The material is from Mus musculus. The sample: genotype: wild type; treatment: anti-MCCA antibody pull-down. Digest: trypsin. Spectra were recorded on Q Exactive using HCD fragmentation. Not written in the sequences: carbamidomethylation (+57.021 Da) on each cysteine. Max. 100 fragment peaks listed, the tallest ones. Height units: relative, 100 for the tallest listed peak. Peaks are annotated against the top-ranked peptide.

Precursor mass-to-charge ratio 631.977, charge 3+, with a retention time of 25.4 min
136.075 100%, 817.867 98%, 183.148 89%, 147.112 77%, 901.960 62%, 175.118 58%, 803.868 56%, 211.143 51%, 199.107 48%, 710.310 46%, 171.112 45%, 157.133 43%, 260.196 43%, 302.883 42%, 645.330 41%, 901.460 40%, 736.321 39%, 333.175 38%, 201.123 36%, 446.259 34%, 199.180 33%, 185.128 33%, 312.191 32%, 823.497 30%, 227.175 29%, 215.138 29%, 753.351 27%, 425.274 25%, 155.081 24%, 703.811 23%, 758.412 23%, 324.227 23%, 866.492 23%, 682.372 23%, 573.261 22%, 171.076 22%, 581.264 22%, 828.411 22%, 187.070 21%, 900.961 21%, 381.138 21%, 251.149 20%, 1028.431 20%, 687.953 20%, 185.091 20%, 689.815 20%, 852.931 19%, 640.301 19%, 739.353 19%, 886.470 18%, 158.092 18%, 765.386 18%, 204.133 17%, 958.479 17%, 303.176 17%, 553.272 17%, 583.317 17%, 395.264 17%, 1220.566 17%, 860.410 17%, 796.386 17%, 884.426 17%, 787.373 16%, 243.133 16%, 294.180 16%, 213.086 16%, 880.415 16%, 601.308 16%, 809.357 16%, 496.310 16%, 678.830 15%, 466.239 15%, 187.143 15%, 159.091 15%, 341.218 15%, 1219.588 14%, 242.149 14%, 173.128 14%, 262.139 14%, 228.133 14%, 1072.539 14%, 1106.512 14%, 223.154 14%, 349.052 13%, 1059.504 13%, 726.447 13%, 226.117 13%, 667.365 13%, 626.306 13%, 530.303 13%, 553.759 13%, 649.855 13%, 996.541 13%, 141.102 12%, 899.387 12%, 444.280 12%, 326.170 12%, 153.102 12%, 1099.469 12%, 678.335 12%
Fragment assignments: no ion series assigned
Proposed sequence: unassigned
Measured neutral mass: 1892.909 Da